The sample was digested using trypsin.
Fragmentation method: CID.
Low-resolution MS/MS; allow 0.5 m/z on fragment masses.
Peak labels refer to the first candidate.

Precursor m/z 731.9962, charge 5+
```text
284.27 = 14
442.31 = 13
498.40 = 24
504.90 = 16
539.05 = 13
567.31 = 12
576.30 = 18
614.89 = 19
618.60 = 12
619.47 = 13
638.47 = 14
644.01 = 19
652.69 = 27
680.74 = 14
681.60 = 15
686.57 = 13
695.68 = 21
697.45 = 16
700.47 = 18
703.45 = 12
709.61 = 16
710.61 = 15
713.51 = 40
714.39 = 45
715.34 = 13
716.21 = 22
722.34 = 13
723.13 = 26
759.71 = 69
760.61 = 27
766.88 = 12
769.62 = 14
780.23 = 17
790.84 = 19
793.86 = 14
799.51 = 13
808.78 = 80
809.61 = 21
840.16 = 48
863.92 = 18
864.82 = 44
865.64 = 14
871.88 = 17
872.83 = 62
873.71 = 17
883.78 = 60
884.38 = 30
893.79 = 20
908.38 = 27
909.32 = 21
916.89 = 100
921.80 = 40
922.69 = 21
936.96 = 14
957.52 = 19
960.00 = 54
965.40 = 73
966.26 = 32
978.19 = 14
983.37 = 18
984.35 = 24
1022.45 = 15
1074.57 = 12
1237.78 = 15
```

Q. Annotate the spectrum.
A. 498.40 (b4); 504.90 (b9(2+)); 614.89 (b17(3+)); 644.01 (y19(3+)); 695.68 (b12(2+)); 703.45 (y6); 716.21 (y13(2+)); 759.71 (b13(2+)); 780.23 (y14(2+) or b7); 808.78 (y15(2+)); 840.16 (y24(3+)); 864.82 (b15(2+)); 872.83 (y16(2+)); 883.78 (y25(3+)); 908.38 (y17(2+)); 916.89 (y26(3+)); 921.80 (b17(2+)); 936.96 (y18(2+)); 960.00 (y27(3+)); 965.40 (y19(2+)); 983.37 (y28(3+))

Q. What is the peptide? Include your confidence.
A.
1. R[Label:13C(6)15N(4)]FALPNAEVMIHQPLGGAQGQATEIEIAANHILK[Label:13C(6)15N(2)], 99%